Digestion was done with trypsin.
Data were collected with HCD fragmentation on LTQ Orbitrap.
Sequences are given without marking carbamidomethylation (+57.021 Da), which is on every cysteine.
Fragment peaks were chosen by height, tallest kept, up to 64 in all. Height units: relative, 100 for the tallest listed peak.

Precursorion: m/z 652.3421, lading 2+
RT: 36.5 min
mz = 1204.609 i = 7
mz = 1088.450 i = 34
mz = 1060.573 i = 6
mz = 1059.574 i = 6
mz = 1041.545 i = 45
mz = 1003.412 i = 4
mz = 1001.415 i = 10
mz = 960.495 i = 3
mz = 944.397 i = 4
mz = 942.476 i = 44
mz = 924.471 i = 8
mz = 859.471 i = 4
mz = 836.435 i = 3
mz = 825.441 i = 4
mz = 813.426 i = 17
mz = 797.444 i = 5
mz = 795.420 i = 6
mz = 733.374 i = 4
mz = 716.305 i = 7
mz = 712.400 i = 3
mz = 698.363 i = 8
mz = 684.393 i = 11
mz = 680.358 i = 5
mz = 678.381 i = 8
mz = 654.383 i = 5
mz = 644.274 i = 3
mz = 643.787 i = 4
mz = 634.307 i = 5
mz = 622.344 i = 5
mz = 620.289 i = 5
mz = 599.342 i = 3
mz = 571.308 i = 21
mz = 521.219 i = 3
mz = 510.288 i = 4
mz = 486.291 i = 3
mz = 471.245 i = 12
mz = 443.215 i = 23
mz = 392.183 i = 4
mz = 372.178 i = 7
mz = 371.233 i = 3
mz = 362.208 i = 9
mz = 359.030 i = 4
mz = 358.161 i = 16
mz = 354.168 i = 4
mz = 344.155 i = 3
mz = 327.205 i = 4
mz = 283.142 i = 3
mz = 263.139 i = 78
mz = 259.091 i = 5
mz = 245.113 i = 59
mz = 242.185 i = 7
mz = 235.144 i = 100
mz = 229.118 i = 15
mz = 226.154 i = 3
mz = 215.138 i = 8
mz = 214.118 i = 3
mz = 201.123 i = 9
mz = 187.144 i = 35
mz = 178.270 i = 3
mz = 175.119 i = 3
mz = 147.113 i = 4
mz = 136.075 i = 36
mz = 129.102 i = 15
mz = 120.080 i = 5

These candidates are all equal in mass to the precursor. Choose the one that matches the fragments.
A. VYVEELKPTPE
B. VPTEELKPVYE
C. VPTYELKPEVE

Answer: A
b and y ions matched to peaks: 12 for A, 2 for B and 1 for C.

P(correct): 0.99
Peak annotations: 136.075 is imm. Y | 201.123 is VE-CO internal | 226.154 is KP internal | 229.118 is VE internal | 235.144 is a2+ | 242.185 is LK internal | 245.113 is y2+ | 259.091 is EE internal | 263.139 is b2+ | 327.205 is KPT internal | 354.168 is EEL-H2O internal | 358.161 is VEE internal | 362.208 is b3+ | 372.178 is EEL internal | 392.183 is YVE internal | 443.215 is y4+ | 471.245 is VEEL internal | 571.308 is y5+ | 620.289 is b5+ | 684.393 is y6+ | 733.374 is b6+ | 795.420 is y7-H2O+ | 924.471 is y8-H2O+ | 942.476 is y8+ | 1041.545 is y9+ | 1059.574 is b9+ | 1060.573 is b9+ isotope | 1204.609 is y10+